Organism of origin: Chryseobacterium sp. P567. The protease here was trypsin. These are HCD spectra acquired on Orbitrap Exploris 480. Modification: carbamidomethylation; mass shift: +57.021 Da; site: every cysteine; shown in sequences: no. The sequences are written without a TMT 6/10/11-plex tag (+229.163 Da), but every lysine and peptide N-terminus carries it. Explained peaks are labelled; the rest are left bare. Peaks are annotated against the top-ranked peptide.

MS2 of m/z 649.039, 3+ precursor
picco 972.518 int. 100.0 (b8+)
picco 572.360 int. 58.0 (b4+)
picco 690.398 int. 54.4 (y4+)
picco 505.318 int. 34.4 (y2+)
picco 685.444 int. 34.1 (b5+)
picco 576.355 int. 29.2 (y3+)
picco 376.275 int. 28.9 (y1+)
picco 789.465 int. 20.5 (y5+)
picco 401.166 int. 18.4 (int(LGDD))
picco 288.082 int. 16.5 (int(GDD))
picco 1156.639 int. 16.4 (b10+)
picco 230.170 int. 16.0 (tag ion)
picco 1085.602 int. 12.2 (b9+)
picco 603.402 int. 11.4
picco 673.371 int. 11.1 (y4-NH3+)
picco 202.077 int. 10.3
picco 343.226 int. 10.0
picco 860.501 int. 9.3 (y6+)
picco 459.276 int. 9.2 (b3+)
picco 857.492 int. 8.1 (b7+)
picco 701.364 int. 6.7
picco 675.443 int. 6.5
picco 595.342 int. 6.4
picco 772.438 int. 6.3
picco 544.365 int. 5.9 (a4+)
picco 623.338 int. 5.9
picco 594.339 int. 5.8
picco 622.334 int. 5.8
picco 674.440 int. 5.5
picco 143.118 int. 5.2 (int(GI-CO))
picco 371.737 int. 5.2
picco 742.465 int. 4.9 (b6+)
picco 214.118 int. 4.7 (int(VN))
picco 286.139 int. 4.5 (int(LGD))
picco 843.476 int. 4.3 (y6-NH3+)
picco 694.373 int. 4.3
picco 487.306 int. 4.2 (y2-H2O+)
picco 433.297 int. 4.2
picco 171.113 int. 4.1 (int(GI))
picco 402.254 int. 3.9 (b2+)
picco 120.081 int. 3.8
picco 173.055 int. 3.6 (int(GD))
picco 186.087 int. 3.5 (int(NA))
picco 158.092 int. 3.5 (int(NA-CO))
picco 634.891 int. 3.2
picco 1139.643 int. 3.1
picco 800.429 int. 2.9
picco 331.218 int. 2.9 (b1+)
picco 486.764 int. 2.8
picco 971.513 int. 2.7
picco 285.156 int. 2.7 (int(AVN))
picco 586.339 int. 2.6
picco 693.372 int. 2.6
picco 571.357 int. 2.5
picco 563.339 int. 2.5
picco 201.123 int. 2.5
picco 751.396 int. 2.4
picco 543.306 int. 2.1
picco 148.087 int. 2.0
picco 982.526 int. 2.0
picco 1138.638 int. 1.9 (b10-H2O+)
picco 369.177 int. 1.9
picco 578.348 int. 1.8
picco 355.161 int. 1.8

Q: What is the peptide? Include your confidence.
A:
  TAGILGDDLAVNAEK - 0.99

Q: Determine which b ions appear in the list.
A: b1, b2, b3, b4, b5, b6, b7, b8, b9 and b10.

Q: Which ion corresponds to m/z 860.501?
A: Identity of m/z 860.501: y6+ - the last 6 residues (AVNAEK), charge 1+.